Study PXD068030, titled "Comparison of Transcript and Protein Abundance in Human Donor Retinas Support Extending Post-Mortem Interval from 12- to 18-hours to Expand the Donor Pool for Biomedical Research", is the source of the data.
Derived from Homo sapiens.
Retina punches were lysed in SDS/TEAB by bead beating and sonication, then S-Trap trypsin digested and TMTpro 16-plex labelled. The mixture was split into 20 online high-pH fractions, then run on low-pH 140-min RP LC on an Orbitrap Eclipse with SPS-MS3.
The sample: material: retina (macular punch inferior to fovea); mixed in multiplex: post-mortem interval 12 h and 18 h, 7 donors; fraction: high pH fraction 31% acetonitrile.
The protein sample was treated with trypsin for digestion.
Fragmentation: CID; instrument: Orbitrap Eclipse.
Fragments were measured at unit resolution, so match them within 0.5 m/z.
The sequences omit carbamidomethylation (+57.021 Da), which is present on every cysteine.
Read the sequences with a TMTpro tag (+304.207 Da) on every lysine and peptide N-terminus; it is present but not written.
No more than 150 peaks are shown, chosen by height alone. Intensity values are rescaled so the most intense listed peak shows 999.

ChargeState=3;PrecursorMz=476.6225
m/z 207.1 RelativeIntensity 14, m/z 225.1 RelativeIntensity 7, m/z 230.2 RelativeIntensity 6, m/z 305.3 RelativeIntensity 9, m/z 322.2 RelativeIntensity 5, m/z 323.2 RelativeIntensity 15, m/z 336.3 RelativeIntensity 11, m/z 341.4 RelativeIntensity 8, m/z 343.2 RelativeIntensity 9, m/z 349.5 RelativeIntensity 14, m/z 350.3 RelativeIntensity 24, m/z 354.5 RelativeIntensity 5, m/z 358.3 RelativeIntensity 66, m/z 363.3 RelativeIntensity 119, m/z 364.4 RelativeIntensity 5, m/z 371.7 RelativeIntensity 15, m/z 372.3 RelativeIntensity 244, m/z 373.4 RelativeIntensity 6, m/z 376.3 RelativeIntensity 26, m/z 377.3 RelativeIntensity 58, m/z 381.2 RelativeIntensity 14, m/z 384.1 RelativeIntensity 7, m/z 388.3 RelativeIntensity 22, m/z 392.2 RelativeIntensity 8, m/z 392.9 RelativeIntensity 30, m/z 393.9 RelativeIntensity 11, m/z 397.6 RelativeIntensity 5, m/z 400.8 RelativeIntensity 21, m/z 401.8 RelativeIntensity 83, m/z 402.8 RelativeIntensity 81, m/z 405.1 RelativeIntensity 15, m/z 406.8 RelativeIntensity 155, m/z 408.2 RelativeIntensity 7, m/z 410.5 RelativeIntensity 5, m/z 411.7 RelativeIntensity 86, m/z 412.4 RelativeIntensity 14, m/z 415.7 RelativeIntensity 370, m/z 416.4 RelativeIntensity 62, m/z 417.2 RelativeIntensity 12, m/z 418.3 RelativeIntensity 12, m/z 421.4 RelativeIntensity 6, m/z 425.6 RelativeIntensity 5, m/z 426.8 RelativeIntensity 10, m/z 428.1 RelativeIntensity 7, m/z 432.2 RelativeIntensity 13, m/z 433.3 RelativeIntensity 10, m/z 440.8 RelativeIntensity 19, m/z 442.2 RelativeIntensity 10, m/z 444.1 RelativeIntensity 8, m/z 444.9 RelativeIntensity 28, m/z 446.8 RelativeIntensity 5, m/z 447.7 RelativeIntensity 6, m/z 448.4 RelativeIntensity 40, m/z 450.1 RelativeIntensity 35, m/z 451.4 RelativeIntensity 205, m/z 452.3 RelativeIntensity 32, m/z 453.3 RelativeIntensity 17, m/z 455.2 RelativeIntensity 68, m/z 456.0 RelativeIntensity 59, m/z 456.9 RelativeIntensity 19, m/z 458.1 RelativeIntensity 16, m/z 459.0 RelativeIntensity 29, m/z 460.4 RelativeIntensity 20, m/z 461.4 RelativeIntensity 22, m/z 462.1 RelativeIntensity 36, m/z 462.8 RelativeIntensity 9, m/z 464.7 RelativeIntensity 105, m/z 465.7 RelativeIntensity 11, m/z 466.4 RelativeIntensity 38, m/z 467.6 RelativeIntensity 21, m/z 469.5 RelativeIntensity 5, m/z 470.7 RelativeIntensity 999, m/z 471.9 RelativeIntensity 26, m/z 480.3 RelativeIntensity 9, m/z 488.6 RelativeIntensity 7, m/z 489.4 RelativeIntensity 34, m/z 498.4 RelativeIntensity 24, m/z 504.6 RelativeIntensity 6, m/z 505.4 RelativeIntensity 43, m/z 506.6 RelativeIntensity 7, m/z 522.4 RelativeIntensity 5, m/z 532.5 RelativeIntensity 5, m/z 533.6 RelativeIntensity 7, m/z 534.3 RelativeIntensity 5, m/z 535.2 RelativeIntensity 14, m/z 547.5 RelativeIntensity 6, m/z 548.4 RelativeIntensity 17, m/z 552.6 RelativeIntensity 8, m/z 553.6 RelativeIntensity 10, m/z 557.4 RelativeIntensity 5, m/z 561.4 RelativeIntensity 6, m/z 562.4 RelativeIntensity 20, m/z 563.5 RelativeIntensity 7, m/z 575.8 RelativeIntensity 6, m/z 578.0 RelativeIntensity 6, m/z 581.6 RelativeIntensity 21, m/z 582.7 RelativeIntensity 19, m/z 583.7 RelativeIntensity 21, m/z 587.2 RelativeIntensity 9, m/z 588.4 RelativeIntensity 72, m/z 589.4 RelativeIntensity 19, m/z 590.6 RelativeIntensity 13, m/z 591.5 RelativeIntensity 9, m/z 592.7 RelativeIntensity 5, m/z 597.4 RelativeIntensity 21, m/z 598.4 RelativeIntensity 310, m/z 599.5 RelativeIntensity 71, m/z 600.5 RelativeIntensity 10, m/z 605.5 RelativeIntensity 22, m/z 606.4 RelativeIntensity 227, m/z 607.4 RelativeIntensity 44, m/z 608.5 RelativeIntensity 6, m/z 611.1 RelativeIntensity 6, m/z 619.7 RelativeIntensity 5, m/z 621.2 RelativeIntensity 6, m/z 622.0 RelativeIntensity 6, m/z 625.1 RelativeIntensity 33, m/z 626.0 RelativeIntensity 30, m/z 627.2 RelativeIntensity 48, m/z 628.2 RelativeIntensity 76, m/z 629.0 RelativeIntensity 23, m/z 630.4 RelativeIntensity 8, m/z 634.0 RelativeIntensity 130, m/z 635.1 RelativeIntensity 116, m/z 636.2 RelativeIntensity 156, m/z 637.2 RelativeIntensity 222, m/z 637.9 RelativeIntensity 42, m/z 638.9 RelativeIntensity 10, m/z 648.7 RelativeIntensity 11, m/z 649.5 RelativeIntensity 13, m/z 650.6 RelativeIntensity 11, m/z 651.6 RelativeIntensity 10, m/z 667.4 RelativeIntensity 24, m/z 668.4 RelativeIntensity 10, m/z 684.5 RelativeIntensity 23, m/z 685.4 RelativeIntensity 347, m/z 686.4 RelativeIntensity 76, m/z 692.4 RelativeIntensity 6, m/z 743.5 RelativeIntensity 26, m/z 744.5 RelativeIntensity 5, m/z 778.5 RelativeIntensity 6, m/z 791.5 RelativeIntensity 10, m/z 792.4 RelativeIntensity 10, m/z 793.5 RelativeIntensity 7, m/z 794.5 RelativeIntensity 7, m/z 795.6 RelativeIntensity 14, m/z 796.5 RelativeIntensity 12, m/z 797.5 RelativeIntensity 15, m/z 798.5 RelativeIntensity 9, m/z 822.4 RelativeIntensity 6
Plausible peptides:
- SITHSFK, 80%
- SLTHSFK, 15%
Neutral mass: 1426.846 Da
Fragment matches (first sequence):
mz,ion
363.3,b4-18(2+)
372.3,b4(2+)
406.8,b5-18(2+)
411.7,y4(2+)
415.7,b5(2+)
451.4,y1
452.3,y1 iso1
470.7,precursor-18(3+)
505.4,b2
588.4,b3-18
589.4,b3-18 iso1
598.4,y2
599.5,y2 iso1
606.4,b3
607.4,b3 iso1
667.4,y3-18
668.4,y3-18 iso1
685.4,y3
686.4,y3 iso1
743.5,b4
744.5,b4 iso1